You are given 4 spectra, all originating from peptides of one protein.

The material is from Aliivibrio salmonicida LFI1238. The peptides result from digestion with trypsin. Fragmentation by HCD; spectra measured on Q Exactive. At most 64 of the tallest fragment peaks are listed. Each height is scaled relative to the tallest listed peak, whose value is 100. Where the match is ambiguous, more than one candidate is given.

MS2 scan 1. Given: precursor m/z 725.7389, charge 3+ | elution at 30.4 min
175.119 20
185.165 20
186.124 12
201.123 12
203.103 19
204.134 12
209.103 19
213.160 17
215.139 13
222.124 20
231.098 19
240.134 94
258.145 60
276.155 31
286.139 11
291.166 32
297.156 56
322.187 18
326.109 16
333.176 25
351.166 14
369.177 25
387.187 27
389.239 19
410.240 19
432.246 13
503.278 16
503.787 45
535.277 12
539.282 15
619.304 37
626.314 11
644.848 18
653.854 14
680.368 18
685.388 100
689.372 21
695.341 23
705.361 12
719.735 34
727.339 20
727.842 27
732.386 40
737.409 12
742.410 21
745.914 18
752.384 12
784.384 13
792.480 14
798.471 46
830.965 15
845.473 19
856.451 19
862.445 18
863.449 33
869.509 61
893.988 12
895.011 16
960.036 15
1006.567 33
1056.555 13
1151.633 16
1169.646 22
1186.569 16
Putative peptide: EKEKEIVEALHALPAQIEK - 0.99
Peak labels:
| m/z | ion |
|---|---|
| 185.165 | internal IV-CO |
| 209.103 | internal HA |
| 213.160 | internal IV |
| 240.134 | b2-H2O+ |
| 258.145 | b2+ |
| 276.155 | y2+ |
| 297.156 | internal PAQ |
| 322.187 | internal ALH |
| 369.177 | b3-H2O+ |
| 387.187 | b3+ |
| 389.239 | y3+ |
| 410.240 | internal LPAQ |
| 503.787 | y9++ |
| 539.282 | internal PAQIE |
| 626.314 | b5-H2O+ |
| 644.848 | b11-H2O++ |
| 653.854 | b11++ |
| 680.368 | b12-H2O++ |
| 685.388 | y6+ |
| 689.372 | b12++ |
| 719.735 | p-H2O+++ |
| 745.914 | b13++ |
| 798.471 | y7+ |
| 830.965 | y15++ |
| 869.509 | y8+ |
| 893.988 | b16++ |
| 895.011 | y16++ |
| 1006.567 | y9+ |
| 1056.555 | b9+ |
| 1151.633 | b10-H2O+ |
| 1169.646 | b10+ |
Likely also present: TELRLENQSDM[+15.9949]LIDNVSGK, 3+, precursor 726.70. Ions: y2+ 204.134, b2+ 231.098, y3+ 291.166, y6+ 619.304, y7+ 732.386, b6+ 742.410, y8+ 845.473, b7+ 856.451, b10+ 1186.569

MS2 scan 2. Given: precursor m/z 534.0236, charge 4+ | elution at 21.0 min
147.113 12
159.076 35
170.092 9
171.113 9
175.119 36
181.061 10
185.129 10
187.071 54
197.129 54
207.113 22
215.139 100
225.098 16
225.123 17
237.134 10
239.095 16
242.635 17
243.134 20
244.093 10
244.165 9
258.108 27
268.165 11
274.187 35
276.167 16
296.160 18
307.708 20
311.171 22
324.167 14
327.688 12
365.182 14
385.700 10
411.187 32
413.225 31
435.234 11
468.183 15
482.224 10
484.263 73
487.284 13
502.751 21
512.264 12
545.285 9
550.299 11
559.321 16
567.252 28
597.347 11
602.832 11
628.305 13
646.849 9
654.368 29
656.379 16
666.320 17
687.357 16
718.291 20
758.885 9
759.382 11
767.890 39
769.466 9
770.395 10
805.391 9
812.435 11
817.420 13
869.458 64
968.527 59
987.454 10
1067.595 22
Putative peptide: ELADAVNESHVVGGTGIAHTR - 0.99
Peak labels:
| m/z | ion |
|---|---|
| 159.076 | internal GT |
| 171.113 | internal AV |
| 175.119 | y1+ |
| 185.129 | internal LA |
| 187.071 | internal AD |
| 215.139 | a2+ |
| 225.098 | internal SH |
| 225.123 | b2-H2O+ |
| 237.134 | internal HV |
| 242.635 | y4++ |
| 243.134 | b2+ |
| 244.093 | internal NE |
| 258.108 | internal ADA |
| 276.167 | y2+ |
| 296.160 | b3-H2O+ |
| 324.167 | internal SHV |
| 327.688 | y6++ |
| 411.187 | b4-H2O+ |
| 413.225 | y3+ |
| 435.234 | y9++ |
| 468.183 | internal NESH |
| 482.224 | b5-H2O+ |
| 484.263 | y4+ |
| 512.264 | y15+++ |
| 545.285 | y16+++ |
| 597.347 | y5+ |
| 602.832 | y12++ |
| 654.368 | y6+ |
| 758.885 | y15-H2O++ |
| 759.382 | y15-NH3++ |
| 767.890 | y15++ |
| 812.435 | y8+ |
| 817.420 | y16++ |
| 869.458 | y9+ |
| 968.527 | y10+ |
| 1067.595 | y11+ |

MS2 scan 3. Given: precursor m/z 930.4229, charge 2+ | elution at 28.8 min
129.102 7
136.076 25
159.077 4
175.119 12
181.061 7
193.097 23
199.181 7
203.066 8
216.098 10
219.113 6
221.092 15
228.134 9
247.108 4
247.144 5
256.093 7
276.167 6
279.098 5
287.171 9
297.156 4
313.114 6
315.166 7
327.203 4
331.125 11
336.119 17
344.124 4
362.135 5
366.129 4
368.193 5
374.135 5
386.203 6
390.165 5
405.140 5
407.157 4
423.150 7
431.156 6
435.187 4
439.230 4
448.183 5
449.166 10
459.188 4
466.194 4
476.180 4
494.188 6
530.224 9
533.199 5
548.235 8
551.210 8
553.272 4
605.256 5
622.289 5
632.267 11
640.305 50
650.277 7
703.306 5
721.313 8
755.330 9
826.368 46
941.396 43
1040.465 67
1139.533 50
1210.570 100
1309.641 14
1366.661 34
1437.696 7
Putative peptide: GYDSAGVAVVDADSNYTR - 0.99
Peak labels:
| m/z | ion |
|---|---|
| 136.076 | immonium Y |
| 159.077 | internal SA |
| 175.119 | y1+ |
| 193.097 | a2+ |
| 203.066 | internal DS |
| 216.098 | internal SAG |
| 221.092 | b2+ |
| 228.134 | internal AGV |
| 276.167 | y2+ |
| 279.098 | internal YD |
| 315.166 | internal SAGV |
| 327.203 | internal GVAV |
| 331.125 | internal DSAG |
| 336.119 | b3+ |
| 366.129 | internal YDS |
| 405.140 | b4-H2O+ |
| 423.150 | b4+ |
| 439.230 | y3+ |
| 466.194 | a5+ |
| 476.180 | b5-H2O+ |
| 494.188 | b5+ |
| 533.199 | b6-H2O+ |
| 551.210 | b6+ |
| 553.272 | y4+ |
| 622.289 | y5-H2O+ |
| 632.267 | b7-H2O+ |
| 640.305 | y5+ |
| 650.277 | b7+ |
| 703.306 | b8-H2O+ |
| 721.313 | b8+ |
| 755.330 | y6+ |
| 826.368 | y7+ |
| 941.396 | y8+ |
| 1040.465 | y9+ |
| 1139.533 | y10+ |
| 1210.570 | y11+ |
| 1309.641 | y12+ |
| 1366.661 | y13+ |
| 1437.696 | y14+ |

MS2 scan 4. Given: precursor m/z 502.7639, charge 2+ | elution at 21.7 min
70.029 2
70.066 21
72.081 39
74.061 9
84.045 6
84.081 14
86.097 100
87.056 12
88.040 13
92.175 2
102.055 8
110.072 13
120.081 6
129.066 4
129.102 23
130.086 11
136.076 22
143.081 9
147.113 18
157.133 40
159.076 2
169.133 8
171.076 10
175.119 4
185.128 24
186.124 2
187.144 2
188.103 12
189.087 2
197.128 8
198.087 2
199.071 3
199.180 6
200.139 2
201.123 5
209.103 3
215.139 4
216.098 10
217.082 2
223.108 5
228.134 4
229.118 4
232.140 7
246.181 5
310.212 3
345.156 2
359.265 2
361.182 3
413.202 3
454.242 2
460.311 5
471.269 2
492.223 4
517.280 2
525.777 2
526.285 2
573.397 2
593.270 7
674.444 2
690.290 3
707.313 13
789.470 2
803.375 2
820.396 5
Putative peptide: ALINTMEGR - 0.99
Peak labels:
| m/z | ion |
|---|---|
| 74.061 | immonium T |
| 84.045 | immonium E-H2O |
| 86.097 | immonium L/I |
| 87.056 | immonium N |
| 102.055 | immonium E |
| 157.133 | a2+ |
| 175.119 | y1+ |
| 185.128 | b2+ |
| 232.140 | y2+ |
| 345.156 | y6-H2O++ |
| 361.182 | y3+ |
| 492.223 | y4+ |
| 593.270 | y5+ |
| 690.290 | y6-NH3+ |
| 707.313 | y6+ |
| 803.375 | y7-NH3+ |
| 820.396 | y7+ |
Likely also present: NTDTITLVK, 2+, precursor 502.79. Ions: y1+ 147.113, b2+ 216.098, y2+ 246.181, y3+ 359.265, y4+ 460.311, y5+ 573.397, y6+ 674.444, y7+ 789.470

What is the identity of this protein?
Glutamine--fructose-6-phosphate aminotransferase [isomerizing] (glmS, B6EN88).

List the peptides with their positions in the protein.
GYDSAGVAVVDADSNYTR (28-45), ELADAVNESHVVGGTGIAHTR (54-74), ALINTMEGR (263-271), EKEKEIVEALHALPAQIEK (430-448).

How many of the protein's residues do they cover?
Coverage 11% (67/610 residues).